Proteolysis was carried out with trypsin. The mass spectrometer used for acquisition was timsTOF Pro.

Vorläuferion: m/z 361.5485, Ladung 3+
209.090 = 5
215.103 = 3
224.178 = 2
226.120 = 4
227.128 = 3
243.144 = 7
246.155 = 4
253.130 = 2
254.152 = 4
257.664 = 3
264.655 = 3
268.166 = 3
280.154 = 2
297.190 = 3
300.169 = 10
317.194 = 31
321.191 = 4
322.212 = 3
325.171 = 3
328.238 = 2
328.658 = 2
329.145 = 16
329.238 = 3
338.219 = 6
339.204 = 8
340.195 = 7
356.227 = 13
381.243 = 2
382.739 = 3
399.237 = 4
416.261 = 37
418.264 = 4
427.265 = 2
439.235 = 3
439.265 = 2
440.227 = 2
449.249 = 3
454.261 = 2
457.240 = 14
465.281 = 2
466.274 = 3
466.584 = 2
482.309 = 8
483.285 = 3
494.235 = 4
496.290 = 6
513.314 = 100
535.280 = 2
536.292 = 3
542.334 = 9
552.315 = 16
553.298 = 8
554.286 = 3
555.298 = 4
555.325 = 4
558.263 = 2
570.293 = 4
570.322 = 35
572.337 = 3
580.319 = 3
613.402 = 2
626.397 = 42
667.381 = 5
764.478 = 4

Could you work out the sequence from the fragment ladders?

The neutral mass is 1081.624 Da for the 3+ precursor at m/z 361.5485.

From the C-terminus, the y series, with water plus one proton (19.018) as its origin:
y2 246.155: +227.137 = a gap that fits A + R, or L/I + N, or Q + V (order open)
y3 317.194: +71.039 = A
y4 416.261: +99.067 = V
y5 513.314: +97.053 = P
y6 626.397: +113.083 = L/I
From the final y ion to the full peptide (MH+): 456.23 = an open gap

From the N-terminus, the b series, with one proton (1.007) as its origin:
b2 215.103: +214.096 = a gap that fits D + V (order open)
b3 329.145: +114.042 = N
b4 457.240: +128.095 = K
b5 570.322: +113.082 = L/I
b6 667.381: +97.059 = P

Reading, N- to C-terminus: {214.096}NKLPVA{227.137} (unresolved stretches are given as masses). L = Leu or Ile.

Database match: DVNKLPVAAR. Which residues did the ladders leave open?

DV accounts for the 214.096 gap (calc. 214.095).
AR accounts for the 227.137 gap (calc. 227.138).
The peptide's calculated mass is 1081.624 Da.

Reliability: high
Explained peaks:
513.314: y5
626.397: y6
416.261: y4
570.322: b5
317.194: y3
552.315: b5-H2O
329.145: b3
457.240: b4
356.227: int. NKL
300.169: y3-NH3
553.298: b5-NH3
339.204: int. PVAA
243.144: int. NK
496.290: y5-NH3
667.381: b6
399.237: y4-NH3
246.155: y2
268.166: int. PVA
215.103: b2
439.235: b4-H2O